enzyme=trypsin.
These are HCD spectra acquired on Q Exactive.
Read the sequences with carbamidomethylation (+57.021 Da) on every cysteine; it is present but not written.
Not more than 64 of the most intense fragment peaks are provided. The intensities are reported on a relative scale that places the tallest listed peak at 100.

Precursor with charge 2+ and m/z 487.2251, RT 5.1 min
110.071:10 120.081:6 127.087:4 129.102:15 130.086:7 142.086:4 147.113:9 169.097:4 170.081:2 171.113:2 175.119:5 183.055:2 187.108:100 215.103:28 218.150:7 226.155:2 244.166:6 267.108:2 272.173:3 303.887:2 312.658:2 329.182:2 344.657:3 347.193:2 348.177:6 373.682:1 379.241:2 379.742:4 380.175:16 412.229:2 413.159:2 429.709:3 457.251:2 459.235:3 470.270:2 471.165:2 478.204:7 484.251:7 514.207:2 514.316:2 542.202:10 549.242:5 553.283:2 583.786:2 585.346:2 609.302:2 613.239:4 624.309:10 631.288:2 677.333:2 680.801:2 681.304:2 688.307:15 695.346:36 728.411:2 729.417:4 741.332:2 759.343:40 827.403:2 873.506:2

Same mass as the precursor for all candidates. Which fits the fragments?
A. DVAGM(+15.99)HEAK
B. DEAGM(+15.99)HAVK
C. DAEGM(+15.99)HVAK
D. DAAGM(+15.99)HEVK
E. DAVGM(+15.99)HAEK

A, peptide DVAGM(+15.99)HEAK.

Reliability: secure
Ions assigned:
187.108	a2
759.343	y7
695.346	y7-CH4SO
215.103	b2
380.175	y7 2+
688.307	y6
129.102	y1-H2O
624.309	y6-CH4SO
110.071	H immonium
147.113	y1
130.086	y1-NH3
218.150	y2
484.251	y4
348.177	y7-CH4SO 2+
344.657	y6 2+
429.709	y8 2+
741.332	y7-H2O
329.182	y3-H2O
267.108	internal HE
347.193	y3
471.165	internal GM(+15.99)HE
631.288	y5
171.113	internal VA
312.658	y6-CH4SO 2+
413.159	internal AGM(+15.99)H